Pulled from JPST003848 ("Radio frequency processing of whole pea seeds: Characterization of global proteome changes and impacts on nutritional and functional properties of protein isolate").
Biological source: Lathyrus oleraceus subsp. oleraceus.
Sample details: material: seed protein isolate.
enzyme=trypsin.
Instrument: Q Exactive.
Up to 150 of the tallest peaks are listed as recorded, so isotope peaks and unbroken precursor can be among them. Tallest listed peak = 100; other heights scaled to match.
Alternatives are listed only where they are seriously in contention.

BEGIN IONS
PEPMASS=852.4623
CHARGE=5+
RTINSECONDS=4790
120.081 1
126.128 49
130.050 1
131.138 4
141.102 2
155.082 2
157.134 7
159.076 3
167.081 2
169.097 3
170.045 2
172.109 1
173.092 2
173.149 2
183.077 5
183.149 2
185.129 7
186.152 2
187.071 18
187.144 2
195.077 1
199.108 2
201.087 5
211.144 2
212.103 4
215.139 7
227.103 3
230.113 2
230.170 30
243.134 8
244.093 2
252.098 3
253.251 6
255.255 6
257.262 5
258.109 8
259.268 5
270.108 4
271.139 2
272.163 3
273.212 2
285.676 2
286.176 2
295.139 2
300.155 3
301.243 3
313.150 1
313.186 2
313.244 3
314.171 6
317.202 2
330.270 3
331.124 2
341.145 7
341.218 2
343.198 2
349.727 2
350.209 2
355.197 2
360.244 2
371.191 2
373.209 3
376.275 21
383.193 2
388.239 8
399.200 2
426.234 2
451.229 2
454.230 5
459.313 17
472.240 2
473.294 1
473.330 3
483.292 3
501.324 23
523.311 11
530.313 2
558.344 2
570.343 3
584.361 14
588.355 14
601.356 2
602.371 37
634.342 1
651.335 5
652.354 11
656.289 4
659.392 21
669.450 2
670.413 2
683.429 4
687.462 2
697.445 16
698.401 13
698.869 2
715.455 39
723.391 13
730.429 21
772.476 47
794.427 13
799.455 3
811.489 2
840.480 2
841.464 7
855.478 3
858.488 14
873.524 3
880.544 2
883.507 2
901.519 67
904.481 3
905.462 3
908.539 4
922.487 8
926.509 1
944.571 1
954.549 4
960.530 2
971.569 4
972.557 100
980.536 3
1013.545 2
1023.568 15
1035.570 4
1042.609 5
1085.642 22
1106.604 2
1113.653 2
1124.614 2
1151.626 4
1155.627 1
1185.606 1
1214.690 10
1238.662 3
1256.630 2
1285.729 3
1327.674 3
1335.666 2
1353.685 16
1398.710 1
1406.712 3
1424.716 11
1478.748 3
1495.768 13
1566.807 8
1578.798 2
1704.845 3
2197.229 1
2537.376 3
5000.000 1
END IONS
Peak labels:
126.128 tag reporter
131.138 tag reporter
141.102 int PA-CO
157.134 int AI-CO
159.076 int AS
169.097 int PA
173.092 int EA-CO
183.077 int EA-H2O
183.149 int PL-CO
185.129 int AI
187.071 int GE
187.144 int IT-CO
199.108 int TP
201.087 int EA
211.144 int PL
212.103 int ASA-H2O
215.139 int IT
230.113 int ASA
230.170 whole tag
243.134 int LE
244.093 int DQ
258.109 int GEA
271.139 int QAA
272.163 int TIG
286.176 int AIT
300.155 int IGE
313.186 int AIQ
314.171 int EAL
317.202 b(1)
331.124 int DQS
341.145 int PAGD
343.198 int ASAL
360.244 a(2)
371.191 int IGEA
373.209 int SALT
376.275 y(1)
388.239 b(2)
454.230 int PLDQ
459.313 y(2)-CH4SO
473.294 int DK[TMT6plex]
473.330 a(3)
501.324 b(3)
523.311 y(2)
530.313 int GDK[TMT6plex]
570.343 int DK[TMT6plex]P
584.361 b(4)-H2O
588.355 y(3)-CH4SO
602.371 b(4)
634.342 y(3)-H2O
652.354 y(3)
656.289 int PLDQSD
659.392 y(4)-CH4SO
683.429 int DK[TMT6plex]PL
687.462 a(5)
697.445 b(5)-H2O
698.401 int PAGDK[TMT6plex]
715.455 b(5)
723.391 y(4)
730.429 y(5)-CH4SO
772.476 b(6)
794.427 y(5)
858.488 y(6)-CH4SO
873.524 a(7)
883.507 b(7)-H2O
901.519 b(7)
904.481 y(6)-H2O
905.462 y(6)-NH3
922.487 y(6)
954.549 b(8)-H2O
971.569 y(7)-CH4SO
972.557 b(8)
1035.570 y(7)
1042.609 y(8)-CH4SO
1085.642 b(9)
1106.604 y(8)
1113.653 y(9)-CH4SO
1214.690 b(10)
1285.729 b(11)
1578.798 y(13)
2197.229 y(17)-CH4SO
2537.376 y(21)-CH4SO
Sequences that fit:
* [TMT6plex]-SAITIGEALEASALTPAGDK[TMT6plex]PLDQSDAAAIQAAEM[Oxidation]K[TMT6plex] | 0.99
Modified residues: a TMT 6/10/11-plex tag on the N-terminus, a TMT 6/10/11-plex tag on K20, oxidation on M35 and a TMT 6/10/11-plex tag on K36 | Matched intensity: 79% | Bonds covered: 20 of 35 | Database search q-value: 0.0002 | Species: Pisum sativum